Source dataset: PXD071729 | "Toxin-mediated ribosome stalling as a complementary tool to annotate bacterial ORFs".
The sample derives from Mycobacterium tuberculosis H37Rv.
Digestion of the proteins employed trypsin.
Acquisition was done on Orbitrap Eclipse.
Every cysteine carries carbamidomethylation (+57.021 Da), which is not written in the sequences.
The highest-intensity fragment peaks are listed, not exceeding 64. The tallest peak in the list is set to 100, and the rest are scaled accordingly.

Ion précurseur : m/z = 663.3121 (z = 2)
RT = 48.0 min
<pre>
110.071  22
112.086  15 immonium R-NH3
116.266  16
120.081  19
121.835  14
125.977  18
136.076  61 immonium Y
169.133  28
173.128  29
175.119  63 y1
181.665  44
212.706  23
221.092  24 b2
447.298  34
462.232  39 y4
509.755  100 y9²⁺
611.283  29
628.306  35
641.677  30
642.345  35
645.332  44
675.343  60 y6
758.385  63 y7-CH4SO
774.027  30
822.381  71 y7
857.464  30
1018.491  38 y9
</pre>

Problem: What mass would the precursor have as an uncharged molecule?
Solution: Multiplying (m/z − 1.00728) by 2 gives a neutral mass of 1324.610 Da.

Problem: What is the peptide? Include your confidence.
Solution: YGSPVM[+15.9949]NVTADR
Certainty: very high, 99%
Other contenders: -

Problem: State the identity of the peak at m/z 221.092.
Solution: At m/z 221.092: b2, corresponding to the first 2 residues (YG), charge 1+.

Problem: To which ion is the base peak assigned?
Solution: Peak at m/z 509.755, assigned y9²⁺: the last 9 residues (PVMNVTADR), charge 2+.

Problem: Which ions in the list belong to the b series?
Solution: b2.